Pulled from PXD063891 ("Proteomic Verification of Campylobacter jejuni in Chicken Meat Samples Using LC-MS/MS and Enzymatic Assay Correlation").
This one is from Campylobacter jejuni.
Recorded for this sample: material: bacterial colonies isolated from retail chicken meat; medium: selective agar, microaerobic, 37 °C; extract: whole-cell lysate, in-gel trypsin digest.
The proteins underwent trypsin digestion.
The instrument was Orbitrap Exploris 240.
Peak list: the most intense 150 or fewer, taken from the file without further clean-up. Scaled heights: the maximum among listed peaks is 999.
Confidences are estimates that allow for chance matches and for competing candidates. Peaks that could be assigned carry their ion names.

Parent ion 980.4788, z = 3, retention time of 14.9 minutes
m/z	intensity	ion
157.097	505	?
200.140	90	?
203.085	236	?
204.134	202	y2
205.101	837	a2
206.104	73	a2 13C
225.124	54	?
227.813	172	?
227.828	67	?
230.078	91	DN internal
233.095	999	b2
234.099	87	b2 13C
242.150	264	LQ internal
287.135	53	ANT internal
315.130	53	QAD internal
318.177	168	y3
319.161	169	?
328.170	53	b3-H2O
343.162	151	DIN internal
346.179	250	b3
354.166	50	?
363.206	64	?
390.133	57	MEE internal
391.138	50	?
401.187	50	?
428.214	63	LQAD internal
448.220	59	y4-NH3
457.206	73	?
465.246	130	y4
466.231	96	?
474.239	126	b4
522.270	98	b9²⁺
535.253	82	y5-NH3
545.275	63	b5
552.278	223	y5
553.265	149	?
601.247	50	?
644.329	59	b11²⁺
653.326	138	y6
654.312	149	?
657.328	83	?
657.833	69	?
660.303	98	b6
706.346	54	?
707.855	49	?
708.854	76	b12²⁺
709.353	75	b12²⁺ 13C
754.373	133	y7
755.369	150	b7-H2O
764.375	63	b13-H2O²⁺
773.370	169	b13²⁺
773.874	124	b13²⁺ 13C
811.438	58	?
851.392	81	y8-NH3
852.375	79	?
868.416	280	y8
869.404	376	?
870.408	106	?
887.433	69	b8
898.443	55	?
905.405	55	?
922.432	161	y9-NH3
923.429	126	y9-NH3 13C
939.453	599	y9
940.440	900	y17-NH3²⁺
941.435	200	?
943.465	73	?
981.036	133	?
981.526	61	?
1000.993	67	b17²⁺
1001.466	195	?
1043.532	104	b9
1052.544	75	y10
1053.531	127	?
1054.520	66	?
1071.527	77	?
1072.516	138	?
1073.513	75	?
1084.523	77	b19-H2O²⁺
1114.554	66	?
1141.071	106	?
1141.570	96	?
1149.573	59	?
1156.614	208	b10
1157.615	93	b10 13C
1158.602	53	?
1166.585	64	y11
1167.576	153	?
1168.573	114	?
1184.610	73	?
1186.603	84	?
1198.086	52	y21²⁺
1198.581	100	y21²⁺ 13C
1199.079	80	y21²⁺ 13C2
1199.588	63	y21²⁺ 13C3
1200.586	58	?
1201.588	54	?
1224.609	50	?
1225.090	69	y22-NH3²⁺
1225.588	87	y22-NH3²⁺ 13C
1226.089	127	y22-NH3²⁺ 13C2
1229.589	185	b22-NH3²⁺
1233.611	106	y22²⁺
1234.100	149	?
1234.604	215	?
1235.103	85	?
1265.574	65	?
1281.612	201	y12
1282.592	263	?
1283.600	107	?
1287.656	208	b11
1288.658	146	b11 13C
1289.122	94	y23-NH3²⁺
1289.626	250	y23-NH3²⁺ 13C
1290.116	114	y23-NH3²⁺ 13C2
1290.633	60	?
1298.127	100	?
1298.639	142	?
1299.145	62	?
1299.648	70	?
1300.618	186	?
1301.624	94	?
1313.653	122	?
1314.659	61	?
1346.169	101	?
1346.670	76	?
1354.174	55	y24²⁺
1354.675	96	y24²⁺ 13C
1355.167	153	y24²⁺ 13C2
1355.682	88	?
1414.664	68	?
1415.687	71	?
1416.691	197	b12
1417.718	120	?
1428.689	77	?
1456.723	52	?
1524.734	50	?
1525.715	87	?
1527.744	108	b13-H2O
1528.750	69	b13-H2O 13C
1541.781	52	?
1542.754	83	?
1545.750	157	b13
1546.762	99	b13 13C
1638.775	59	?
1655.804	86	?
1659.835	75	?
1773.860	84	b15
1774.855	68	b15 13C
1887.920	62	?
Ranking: {"TMLQADINRLMEELDNIANTTSFNGK": "almost certain, 99%"}
Precursor mass error: -0.6 ppm; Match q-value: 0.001; Neutral mass: 2938.415 Da; Order not shown by the fragments: T1-M2, I7-N8, G25-K26